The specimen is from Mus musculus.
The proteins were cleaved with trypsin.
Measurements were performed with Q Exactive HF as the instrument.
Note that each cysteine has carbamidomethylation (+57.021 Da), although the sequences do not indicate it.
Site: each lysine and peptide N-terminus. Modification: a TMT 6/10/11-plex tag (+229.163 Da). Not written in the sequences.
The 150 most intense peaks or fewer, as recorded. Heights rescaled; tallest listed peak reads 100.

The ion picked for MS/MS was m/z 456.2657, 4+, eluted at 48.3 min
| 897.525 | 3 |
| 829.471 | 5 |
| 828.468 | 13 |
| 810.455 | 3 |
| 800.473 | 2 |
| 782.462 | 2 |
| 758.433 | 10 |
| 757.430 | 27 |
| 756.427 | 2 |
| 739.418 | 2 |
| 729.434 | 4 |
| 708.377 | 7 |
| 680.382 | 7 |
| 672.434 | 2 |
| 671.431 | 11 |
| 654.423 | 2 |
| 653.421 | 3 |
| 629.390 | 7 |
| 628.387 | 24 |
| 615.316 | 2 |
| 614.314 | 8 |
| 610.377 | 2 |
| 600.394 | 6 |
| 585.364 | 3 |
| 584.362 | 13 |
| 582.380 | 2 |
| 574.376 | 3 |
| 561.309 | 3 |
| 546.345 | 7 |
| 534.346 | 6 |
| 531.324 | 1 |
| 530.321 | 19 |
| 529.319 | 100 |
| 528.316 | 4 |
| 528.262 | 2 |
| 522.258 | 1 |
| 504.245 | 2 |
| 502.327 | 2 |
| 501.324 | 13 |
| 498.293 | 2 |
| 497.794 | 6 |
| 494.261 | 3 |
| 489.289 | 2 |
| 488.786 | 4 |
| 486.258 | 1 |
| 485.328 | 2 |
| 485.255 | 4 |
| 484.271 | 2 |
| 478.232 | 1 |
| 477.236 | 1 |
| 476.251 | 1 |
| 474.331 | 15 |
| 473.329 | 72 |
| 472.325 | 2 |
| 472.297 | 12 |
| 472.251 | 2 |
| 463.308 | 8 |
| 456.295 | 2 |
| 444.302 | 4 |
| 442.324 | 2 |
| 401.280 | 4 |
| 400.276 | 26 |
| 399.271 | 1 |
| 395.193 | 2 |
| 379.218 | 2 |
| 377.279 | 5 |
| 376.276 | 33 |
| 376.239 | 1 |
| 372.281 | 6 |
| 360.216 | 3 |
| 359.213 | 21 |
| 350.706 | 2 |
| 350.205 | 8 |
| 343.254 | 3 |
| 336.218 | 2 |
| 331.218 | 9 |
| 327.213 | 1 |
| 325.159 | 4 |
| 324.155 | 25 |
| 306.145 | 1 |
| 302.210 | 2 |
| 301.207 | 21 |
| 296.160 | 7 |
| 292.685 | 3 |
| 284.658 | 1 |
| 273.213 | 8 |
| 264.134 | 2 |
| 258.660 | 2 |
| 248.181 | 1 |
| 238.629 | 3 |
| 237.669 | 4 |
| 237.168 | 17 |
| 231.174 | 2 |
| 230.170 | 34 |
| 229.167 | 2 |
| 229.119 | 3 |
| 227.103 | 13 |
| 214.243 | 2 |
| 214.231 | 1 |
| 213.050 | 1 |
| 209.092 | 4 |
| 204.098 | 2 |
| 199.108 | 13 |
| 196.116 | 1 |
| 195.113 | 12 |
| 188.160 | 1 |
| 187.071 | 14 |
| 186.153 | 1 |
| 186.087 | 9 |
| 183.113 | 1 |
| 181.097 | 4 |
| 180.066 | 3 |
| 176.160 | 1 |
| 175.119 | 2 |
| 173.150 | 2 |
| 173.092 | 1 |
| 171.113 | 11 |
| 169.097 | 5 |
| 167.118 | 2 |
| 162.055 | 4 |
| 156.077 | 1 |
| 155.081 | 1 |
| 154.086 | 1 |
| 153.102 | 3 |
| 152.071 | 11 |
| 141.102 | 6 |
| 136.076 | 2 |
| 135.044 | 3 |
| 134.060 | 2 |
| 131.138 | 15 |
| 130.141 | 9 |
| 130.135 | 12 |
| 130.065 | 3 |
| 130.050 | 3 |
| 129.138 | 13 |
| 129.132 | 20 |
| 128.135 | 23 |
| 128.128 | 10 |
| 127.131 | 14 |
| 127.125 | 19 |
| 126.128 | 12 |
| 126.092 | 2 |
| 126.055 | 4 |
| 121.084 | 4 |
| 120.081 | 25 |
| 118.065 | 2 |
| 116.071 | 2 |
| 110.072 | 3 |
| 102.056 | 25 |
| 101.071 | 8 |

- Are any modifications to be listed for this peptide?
  No reportable modification.

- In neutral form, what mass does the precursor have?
  By the relation M = (m/z − 1.00728) × 4, M is 1821.034 Da.

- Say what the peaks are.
  y1 +K 376.276 | y2 +P 473.329 | y2^2+ 237.168 | y3 +T 574.376 | y4 +P 671.431 | y4^2+ 336.218 | y5 +E 800.473 | y6 +P 897.525 | y7^2+ +P 497.794 | b1 +A 301.207 | b2 +V 400.276 | b3 +E 529.319 | b4 +V 628.387 | b5 +E 757.430 | b6 +A 828.468 | y4-18 653.421 | y4-18^2+ 327.213 | y5-18 782.462 | y7-18^2+ 488.786 | b4-18 610.377 | b5-18 739.418 | b6-18 810.455 | a1 273.213 | a2 372.281 | a3 501.324 | a4 600.394 | a5 729.434 | internal-AP-28 141.102 | internal-PP-28 167.118 | internal-AP 169.097 | internal-PT-28 171.113 | internal-PT-18 181.097 | internal-PP 195.113 | internal-PT 199.108 | internal-PE-18 209.092 | internal-PE 227.103 | internal-VE 229.119 | internal-PTP 296.160 | internal-PPE-18 306.145 | internal-PPE 324.155 | internal-EAPP 395.193 | internal-PPEPT 522.258 | E immonium 102.056 | intact tag 230.170 | reporter ion 126.128 | reporter ion 127.125 | reporter ion 127.131 | reporter ion 128.128 | reporter ion 128.135 | reporter ion 129.132 | reporter ion 129.138 | reporter ion 130.135 | reporter ion 130.141 | reporter ion 131.138 | internal-PP isotope 196.116 | intact tag isotope 231.174 | y2^2+ isotope 237.669 | b1 isotope 302.210 | internal-PPE isotope 325.159 | y1 isotope 377.279 | b2 isotope 401.280 | y2 isotope 474.331 | y7-18^2+ isotope 489.289 | y7^2+ isotope 498.293 | a3 isotope 502.327 | b3 isotope 530.321 | b3 2nd isotope 531.324 | b4 isotope 629.390 | y4-18 isotope 654.423 | y4 isotope 672.434 | b5 isotope 758.433 | b6 isotope 829.471

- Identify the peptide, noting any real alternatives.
  AVEVEAPPEPTPK
Chance of being right: 0.99
Lower-ranked matches: none

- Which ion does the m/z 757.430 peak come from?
  The ion observed at m/z 757.430 is b5. It represents the first 5 residues (AVEVE), charge 1+.

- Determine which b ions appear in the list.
  b1, b2, b3, b4, b5 and b6.

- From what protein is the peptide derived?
  Titin (Ttn, A2ASS6), residues 12775 to 12787.

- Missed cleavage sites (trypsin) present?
  It has none.